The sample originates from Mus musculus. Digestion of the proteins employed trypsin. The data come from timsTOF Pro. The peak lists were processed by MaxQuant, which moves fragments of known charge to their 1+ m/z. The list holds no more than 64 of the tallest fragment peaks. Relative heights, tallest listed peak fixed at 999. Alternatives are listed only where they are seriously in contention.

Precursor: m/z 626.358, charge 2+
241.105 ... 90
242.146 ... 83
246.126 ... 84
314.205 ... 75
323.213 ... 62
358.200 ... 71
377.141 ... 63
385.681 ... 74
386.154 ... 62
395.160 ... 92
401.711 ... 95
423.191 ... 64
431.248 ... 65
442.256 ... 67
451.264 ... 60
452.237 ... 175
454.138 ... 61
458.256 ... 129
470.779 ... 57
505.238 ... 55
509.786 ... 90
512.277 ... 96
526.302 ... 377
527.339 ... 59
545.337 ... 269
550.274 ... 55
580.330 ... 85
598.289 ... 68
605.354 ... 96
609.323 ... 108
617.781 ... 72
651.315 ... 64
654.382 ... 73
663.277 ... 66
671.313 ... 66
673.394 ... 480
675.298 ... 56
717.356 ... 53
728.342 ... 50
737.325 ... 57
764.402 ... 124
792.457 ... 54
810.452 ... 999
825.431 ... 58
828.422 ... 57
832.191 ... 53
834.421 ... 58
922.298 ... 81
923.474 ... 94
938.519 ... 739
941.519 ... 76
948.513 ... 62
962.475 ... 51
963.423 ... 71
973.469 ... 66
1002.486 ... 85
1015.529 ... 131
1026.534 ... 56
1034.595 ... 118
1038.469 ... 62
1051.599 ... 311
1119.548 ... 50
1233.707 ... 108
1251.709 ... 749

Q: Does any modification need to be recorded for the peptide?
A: No, none.

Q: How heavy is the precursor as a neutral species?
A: The neutral mass is 1250.701 Da, from (m/z − 1.00728) × 2.

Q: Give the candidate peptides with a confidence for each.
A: TVLQHQGSILR - 99%

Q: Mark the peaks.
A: 545.337 y5, 673.394 y6, 810.452 y7, 938.519 y8, 1051.599 y9, 526.302 y9++, 314.205 b3, 764.402 b7, 1251.709 precursor

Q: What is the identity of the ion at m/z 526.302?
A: m/z 526.302 is identified as y9++, representing the last 9 residues (LQHQGSILR), charge 2+.